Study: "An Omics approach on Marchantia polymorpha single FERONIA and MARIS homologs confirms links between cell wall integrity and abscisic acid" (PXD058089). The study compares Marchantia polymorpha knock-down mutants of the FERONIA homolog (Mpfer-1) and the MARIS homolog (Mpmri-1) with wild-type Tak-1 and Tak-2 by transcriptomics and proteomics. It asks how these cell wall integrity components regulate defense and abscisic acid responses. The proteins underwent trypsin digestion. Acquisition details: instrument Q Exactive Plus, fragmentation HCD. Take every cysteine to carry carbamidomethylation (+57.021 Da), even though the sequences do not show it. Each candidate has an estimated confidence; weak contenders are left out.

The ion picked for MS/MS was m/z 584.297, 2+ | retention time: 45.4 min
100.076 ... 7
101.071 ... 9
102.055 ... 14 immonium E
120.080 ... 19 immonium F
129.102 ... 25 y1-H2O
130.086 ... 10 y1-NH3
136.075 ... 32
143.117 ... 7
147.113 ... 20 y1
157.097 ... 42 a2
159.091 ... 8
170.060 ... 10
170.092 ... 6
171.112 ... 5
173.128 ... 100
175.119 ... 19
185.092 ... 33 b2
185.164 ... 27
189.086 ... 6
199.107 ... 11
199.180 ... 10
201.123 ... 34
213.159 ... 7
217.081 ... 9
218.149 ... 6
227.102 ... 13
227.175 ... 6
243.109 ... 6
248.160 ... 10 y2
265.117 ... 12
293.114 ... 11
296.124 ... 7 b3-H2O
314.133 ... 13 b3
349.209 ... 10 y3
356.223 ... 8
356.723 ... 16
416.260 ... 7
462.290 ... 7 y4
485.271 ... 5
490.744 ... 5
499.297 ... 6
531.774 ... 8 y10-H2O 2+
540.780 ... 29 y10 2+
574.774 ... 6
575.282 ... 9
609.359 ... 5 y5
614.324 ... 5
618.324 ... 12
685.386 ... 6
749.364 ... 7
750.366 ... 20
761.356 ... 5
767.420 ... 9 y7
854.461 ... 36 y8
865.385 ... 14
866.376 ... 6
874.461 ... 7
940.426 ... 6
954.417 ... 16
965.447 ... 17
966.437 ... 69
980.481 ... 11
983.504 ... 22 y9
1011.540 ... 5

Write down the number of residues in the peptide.
It has 11 residues.

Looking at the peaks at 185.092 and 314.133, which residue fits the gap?
The separation is 129.041, consistent with glutamate (E) at residue mass 129.043.

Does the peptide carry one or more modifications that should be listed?
No, nothing to report.

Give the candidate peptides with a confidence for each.
- SPESGTFLTTK, probability 99%

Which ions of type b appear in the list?
b2 and b3.

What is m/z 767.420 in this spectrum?
mz=767.420; ion=y7; description=the last 7 residues (GTFLTTK), charge 1+